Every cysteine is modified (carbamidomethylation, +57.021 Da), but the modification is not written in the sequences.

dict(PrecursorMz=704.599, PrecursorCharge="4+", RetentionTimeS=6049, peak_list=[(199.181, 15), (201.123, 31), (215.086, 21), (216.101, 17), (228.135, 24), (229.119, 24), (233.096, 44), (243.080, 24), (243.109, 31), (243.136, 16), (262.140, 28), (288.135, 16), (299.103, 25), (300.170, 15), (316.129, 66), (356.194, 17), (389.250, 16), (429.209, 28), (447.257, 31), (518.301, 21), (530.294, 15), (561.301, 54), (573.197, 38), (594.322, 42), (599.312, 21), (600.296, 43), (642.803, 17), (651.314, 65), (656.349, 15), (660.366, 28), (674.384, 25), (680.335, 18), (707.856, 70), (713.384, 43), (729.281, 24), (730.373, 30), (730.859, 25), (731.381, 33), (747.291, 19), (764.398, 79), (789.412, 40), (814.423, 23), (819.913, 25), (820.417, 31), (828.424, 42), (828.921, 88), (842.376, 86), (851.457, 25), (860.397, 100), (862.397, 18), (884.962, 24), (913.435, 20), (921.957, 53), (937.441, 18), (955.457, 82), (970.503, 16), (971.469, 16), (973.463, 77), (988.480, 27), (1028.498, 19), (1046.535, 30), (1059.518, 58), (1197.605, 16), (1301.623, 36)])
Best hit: (+26.02)-SM(+15.99)GGKEDLIWELLNQAQEHFGKDK
Assignment confidence: 0.85
Bond coverage: 13 of 23
Species: Homo sapiens
Peak annotations: int(DL-CO) at 201.12; int(LN) at 228.14; int(DL) at 229.12; a2 at 233.10; b2-H2O at 243.08; b5-H2O^2 at 243.11; int(EL) at 243.14; y2 at 262.14; int(WE-CO) at 288.14; int(IW) at 300.17; int(WE) at 316.13; int(LNQ) at 356.19; int(IWE) at 429.21; y4 at 447.26; y5 at 594.32; y11-NH3^2 at 642.80; y11^2 at 651.31; y12^2 at 707.86; b7-H2O at 729.28; y6 at 731.38; b7 at 747.29; y13^2 at 764.40; y20^3 at 814.42; y14-H2O^2 at 819.91; y14-NH3^2 at 820.42; y14^2 at 828.92; b8-H2O at 842.38; y15-NH3^2 at 913.44; y15^2 at 921.96; b9-H2O at 955.46; y8-NH3 at 971.47; b9 at 973.46; y8 at 988.48; y9 at 1059.52; y11 at 1301.62

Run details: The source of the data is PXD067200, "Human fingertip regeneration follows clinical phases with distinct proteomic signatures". This sample is of Homo sapiens origin. The sample: material: wound fluid; clinical group: fingertip amputation wound; treatment: silicone finger cap. Protease used: trypsin. Note that the instrument was Q Exactive HF.